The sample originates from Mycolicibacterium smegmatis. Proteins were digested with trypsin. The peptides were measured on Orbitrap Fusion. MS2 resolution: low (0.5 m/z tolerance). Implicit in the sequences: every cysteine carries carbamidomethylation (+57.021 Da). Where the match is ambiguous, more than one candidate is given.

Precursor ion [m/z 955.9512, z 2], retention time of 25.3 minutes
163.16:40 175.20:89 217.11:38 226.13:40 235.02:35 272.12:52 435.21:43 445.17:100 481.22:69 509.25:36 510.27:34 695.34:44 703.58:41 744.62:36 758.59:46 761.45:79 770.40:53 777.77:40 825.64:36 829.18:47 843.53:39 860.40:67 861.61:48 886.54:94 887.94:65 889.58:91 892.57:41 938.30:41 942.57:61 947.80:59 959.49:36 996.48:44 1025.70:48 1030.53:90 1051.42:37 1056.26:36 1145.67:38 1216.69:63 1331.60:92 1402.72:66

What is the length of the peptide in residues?
Its length is 20 residues.

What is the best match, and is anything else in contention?
GSVQHADADAVVGGSDAQAR
Certainty: 0.99

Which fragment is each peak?
y1	175.20
b3-H2O	226.13
y4	445.17
b5	509.25
b7	695.34
y8	761.45
y16^2	770.40
y9	860.40
precursor-NH3^2	947.80
y10	959.49
y11	1030.53
b11	1051.42
y12	1145.67
y13	1216.69
y14	1331.60
y15	1402.72